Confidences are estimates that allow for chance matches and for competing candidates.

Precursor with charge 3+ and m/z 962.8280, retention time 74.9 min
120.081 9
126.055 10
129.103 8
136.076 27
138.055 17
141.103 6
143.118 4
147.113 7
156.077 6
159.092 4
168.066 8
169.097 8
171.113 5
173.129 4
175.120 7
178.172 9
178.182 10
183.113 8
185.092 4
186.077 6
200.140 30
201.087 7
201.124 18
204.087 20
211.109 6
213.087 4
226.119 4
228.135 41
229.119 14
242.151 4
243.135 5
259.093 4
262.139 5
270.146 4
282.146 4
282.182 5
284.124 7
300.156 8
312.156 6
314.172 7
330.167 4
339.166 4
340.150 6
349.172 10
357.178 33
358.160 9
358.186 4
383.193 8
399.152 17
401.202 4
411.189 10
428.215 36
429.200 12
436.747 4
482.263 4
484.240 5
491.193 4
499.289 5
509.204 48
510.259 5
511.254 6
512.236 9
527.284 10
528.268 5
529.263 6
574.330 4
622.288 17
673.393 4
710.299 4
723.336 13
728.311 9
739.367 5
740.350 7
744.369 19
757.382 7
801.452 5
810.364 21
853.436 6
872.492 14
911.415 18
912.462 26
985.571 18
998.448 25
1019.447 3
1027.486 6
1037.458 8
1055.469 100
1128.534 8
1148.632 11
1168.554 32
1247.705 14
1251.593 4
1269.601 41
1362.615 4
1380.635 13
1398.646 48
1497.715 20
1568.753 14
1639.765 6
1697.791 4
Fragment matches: 136.076 imm(Y), 912.462 y9, 744.369 y7, 985.571 b10, 872.492 b9, 1247.705 b12, 1148.632 b11, 120.081 imm(F), 169.097 b2-NH3, 1128.534 y11, 1639.765 y16, 156.077 y1, 1027.486 y10, 801.452 b8, 673.393 b7, 436.747 b9 2+
Peptide candidates:
* KGSITSVQAIYVPADDLTDPAPATTFAH [0.90]
PTMs: none
Precursor error: +6.0 ppm
Bonds covered: 11 of 27
Neutral mass: 2885.462 Da

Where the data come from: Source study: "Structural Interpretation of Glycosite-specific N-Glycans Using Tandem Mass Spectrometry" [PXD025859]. Conditions of this sample: organism: Mus musculus; material: brain; treatment: untreated; extract: MAX glycopeptide enrichment. Protein digestion was performed with trypsin. Setup: Orbitrap Fusion Lumos, HCD.